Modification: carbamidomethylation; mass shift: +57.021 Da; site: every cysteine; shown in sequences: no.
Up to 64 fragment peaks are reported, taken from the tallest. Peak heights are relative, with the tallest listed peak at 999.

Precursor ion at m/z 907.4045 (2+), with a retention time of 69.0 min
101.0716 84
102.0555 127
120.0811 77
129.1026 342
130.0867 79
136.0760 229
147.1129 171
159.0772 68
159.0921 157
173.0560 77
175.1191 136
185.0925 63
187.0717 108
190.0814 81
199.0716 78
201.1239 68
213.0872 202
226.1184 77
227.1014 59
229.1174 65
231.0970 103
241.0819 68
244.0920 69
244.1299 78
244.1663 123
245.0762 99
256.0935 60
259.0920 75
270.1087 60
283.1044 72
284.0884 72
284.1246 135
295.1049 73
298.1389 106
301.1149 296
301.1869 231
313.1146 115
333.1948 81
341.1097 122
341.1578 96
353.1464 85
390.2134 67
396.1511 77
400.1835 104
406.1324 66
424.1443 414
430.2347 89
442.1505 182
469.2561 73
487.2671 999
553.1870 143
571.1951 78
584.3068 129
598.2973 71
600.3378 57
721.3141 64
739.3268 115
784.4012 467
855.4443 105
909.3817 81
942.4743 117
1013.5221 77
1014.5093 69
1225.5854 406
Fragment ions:
- y1, 147.11
- y2, 333.19
- y3, 390.21
- y4, 487.27
- y7, 784.40
- y8, 855.44
- y9, 942.47
- y10, 1013.52
- y12, 1225.59
- b2, 245.08
- y1-H2O, 129.10
- y1-NH3, 130.09
- y4-H2O, 469.26
- y5-H2O, 598.30
- b3-H2O, 284.09
- b4-H2O, 341.11
- b5-H2O, 442.15
- b6-H2O, 571.20
- a1, 102.06
- internal GT, 159.08
- internal N(+0.98)G, 173.06
- internal PD-CO, 185.09
- internal DA, 187.07
- internal PD, 213.09
- internal EP, 227.10
- internal TE, 231.10
- internal PDA, 284.12
- internal PAE, 298.14
- imm. W, 159.09
Top candidate: EN(+0.98)GGTEPDASAPAEPGWK
Estimated probability: 99%
Modifications: deamidation on N2
Molecular formula: C77H112N20O31
Calculated monoisotopic mass: 1812.7802 Da
Taxon: Homo sapiens

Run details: In terms of species, the sample is from Homo sapiens. Sample conditions: material: breast tumour tissue (FFPE) spiked with super-SILAC mix. Digestion protease: trypsin. Fragment ions were generated by HCD.